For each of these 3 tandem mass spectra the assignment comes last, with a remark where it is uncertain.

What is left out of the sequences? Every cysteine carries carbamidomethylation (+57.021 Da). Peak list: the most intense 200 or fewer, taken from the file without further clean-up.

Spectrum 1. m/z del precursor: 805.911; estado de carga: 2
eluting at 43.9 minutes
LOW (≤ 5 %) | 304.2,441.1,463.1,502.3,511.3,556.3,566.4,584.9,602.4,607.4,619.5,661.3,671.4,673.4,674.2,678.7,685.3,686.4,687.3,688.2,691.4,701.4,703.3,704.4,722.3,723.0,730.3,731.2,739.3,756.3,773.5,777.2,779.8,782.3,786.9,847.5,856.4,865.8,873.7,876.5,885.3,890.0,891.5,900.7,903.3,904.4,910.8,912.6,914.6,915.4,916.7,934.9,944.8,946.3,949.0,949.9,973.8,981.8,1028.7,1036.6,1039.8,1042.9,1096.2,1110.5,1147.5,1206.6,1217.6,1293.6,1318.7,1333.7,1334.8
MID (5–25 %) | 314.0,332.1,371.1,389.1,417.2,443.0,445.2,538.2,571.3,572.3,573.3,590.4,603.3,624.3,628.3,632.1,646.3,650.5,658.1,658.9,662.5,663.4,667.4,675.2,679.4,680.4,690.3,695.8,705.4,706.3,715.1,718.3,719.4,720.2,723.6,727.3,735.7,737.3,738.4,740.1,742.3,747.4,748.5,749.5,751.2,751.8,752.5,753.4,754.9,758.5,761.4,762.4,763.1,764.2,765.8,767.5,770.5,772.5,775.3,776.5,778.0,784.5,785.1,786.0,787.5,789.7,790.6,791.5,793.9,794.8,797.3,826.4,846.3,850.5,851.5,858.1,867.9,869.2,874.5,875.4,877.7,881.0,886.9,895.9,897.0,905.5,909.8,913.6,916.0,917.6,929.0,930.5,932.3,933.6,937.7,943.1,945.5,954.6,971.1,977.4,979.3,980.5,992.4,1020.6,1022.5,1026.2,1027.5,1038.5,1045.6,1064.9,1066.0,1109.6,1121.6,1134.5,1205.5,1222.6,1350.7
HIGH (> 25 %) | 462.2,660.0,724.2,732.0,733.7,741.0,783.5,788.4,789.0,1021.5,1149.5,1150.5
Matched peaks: y3+ at 389.1 | y4+ at 502.3 | y5+ at 573.3 | b6-H2O+ at 661.3 | y6+ at 674.2 | b6+ at 679.4 | b6+ isotope at 680.4 | b7-H2O+ at 718.3 | b7-H2O+ isotope at 719.4 | y7+ at 761.4 | y7+ isotope at 762.4 | b8+ at 850.5 | y9+ at 932.3 | b10-NH3+ at 1021.5 | b10-NH3+ isotope at 1022.5 | b10+ at 1038.5 | y10+ at 1045.6 | b11+ at 1109.6 | b11+ isotope at 1110.5 | b12-NH3+ at 1205.5 | b12-NH3+ isotope at 1206.6 | b12+ at 1222.6 | y12+ at 1293.6 | b13+ at 1350.7
First choice: M(ox)AVTFIGNSTAIQEL (prob. 0.75)

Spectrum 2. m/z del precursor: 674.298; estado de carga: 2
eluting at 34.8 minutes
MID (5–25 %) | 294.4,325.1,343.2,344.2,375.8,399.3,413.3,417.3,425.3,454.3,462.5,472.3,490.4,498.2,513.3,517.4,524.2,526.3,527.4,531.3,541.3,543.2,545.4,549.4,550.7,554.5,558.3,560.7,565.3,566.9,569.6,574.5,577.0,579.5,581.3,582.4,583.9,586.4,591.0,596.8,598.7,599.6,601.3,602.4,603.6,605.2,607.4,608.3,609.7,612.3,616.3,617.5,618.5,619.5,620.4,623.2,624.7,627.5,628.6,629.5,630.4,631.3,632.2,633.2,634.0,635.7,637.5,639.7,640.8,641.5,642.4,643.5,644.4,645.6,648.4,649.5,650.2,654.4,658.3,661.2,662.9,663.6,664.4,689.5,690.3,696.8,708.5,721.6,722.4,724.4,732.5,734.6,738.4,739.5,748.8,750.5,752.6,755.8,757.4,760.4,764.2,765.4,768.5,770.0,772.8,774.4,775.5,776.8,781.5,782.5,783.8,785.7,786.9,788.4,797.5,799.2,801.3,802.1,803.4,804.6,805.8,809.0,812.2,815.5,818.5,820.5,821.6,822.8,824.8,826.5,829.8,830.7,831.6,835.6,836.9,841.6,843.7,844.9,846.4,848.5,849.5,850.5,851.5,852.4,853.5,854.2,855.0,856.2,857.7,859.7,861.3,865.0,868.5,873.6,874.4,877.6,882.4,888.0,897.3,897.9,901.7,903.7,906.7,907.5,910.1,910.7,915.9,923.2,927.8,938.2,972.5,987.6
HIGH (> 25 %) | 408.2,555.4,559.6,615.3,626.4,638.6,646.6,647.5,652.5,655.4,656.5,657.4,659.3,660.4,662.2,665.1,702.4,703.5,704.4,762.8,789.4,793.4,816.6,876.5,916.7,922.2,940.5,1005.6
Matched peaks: y2+ at 294.4 | b3-H2O+ at 325.1 | b3+ at 343.2 | y3+ at 408.2 | b4-H2O+ at 454.3 | b4+ at 472.3 | b5-H2O+ at 541.3 | y4+ at 555.4 | y5+ at 626.4 | y5+ isotope at 627.5 | parent-H2O++ at 665.1 | b6-H2O+ at 704.4 | b6+ at 722.4 | y6+ at 789.4 | b7+ at 793.4 | y7+ at 876.5 | y7+ isotope at 877.6 | b8+ at 940.5 | y8+ at 1005.6
First choice: (fo)-NSLESYAFNM(ox)K (prob. 0.85)
Monoisotopic mass: 1346.5813 Da | From protein: Heat shock cognate 71 kDa protein (HSPA8, P11142) | Organism: Homo sapiens

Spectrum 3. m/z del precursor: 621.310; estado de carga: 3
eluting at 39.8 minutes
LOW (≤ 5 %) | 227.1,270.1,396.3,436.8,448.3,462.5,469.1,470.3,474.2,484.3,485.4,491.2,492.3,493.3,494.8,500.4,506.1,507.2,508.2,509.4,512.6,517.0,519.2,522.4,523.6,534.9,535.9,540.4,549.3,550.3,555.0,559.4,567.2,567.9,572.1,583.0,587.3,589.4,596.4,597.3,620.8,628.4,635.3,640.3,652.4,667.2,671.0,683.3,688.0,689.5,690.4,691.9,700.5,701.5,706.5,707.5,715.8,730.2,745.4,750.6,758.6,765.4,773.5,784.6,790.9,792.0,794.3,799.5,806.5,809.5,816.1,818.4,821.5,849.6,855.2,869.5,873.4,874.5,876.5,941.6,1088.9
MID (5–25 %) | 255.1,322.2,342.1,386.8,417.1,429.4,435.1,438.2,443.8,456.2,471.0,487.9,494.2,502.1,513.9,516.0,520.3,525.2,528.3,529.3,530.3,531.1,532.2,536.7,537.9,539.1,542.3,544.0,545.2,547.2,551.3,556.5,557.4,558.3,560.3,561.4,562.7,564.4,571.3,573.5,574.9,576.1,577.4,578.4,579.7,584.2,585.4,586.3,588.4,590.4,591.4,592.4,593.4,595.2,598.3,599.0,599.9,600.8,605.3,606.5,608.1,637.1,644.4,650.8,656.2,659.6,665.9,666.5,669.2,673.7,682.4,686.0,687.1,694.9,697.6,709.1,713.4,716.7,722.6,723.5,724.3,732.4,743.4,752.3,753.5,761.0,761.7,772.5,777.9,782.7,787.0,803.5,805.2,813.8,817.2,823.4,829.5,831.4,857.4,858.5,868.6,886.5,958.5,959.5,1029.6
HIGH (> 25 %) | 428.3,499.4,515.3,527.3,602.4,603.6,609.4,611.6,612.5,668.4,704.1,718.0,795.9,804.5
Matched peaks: b3+ at 342.1 | y7++ at 386.8 | y4+ at 428.3 | y4+ isotope at 429.4 | b8++ or b4-H2O+ at 438.2 | y8++ at 443.8 | b4+ at 456.2 | y5+ at 499.4 | y5+ isotope at 500.4 | b5+ at 527.3 | b5+ isotope at 528.3 | y6+ at 612.5 | y12++ at 668.4 | b12++ at 682.4 | y13++ at 704.1 | b13++ at 718.0 | y14++ at 761.0 | y7+ at 772.5 | y7+ isotope at 773.5 | y15++ at 804.5 | b16++ at 858.5 | y8+ at 886.5
First choice: (fo)-IISNASCTTNCLAPLAK (prob. 0.75)

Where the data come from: Sample species: Homo sapiens. Sample details: material: cells; genotype: Flag-p62 K264Q (acetylation-mimic) expression; treatment: pull-down bait Flag-p62-K264Q; extract: Flag-M2 affinity purification. The protease here was trypsin. Fragmentation by CID; spectra measured on LTQ Orbitrap Elite. Fragment m/z values are accurate only to about 0.5.